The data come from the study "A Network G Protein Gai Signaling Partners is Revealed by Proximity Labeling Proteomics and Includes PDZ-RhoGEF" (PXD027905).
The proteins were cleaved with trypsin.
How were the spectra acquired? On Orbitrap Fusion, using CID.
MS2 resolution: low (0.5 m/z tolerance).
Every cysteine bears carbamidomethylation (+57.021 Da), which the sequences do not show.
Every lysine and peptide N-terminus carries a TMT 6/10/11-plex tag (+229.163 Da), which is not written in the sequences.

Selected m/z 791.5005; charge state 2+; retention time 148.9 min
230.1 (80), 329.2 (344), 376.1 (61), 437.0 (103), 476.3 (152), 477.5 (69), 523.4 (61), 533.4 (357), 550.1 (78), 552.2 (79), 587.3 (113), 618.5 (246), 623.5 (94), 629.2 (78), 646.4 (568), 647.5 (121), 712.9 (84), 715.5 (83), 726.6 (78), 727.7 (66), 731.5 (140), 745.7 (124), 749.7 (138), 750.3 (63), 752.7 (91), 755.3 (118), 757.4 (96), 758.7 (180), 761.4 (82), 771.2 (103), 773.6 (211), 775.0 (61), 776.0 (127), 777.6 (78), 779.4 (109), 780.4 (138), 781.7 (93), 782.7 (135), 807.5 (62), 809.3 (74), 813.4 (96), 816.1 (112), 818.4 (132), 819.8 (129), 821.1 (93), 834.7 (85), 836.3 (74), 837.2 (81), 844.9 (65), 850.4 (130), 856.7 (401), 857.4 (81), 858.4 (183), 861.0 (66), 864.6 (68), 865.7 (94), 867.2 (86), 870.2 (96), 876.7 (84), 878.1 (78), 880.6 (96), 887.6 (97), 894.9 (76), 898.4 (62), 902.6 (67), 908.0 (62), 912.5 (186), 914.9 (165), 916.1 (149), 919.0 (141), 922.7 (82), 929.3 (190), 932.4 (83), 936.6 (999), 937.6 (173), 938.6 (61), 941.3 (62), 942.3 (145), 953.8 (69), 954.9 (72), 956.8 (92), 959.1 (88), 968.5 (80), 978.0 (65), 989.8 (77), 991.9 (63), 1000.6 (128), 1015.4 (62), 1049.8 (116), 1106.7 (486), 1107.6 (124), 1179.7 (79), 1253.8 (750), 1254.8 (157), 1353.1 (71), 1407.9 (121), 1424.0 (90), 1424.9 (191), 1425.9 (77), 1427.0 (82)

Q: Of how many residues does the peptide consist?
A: 12 residues long.

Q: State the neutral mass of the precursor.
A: A neutral mass of 1580.986 Da follows from (m/z − 1.00728) × 2.

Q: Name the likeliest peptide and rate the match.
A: VFGLPLPLLVER (secure)

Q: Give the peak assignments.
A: 329.2 is b1, 476.3 is b2, 533.4 is b3, 618.5 is a4 or y11-H2O++, 646.4 is b4, 647.5 is b4 isotope, 715.5 is a5, 782.7 is precursor-H2O++, 856.7 is b6, 936.6 is y8, 937.6 is y8 isotope, 1049.8 is y9, 1106.7 is y10, 1107.6 is y10 isotope, 1179.7 is b9, 1253.8 is y11, 1254.8 is y11 isotope, 1407.9 is b11